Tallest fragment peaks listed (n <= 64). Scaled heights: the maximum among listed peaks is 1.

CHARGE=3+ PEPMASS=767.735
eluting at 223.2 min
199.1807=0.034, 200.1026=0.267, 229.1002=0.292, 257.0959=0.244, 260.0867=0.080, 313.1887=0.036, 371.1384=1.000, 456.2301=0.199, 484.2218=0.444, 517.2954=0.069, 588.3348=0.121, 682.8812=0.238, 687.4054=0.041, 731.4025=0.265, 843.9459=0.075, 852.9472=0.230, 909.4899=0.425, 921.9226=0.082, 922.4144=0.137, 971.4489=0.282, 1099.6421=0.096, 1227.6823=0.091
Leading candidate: C[+39.9949]INLLENPHQGEILVAGEALK
Est. probability: 0.75
Close rivals: something else, probability 0.25
Neutral mass: 2300.183 Da
Annotated peaks:
| m/z | ion |
|---|---|
| 517.30 | y5 |
| 588.33 | y6 +A |
| 687.41 | y7 +V |
| 1099.64 | y11 |
| 1227.68 | y12 +Q |
| 682.88 | y13++ +H |
| 731.40 | y14++ +P |
| 852.95 | y16++ +EN |
| 909.49 | y17++ +L |
| 257.10 | b2 +C[+39.9949]I |
| 371.14 | b3 +N |
| 484.22 | b4 +L |
| 843.95 | y16-H2O++ |
| 229.10 | a2 |
| 456.23 | a4 |

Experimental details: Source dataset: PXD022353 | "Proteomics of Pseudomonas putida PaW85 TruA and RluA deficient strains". The sample originates from Pseudomonas putida KT2440. Recorded for this sample: strain: PaW85 (KT2440 isogenic); material: whole cells; genotype: wild type; medium: M9 glucose + casamino acids; time: mid-log phase. The protease used was trypsin. Instrument for these spectra: LTQ Orbitrap XL.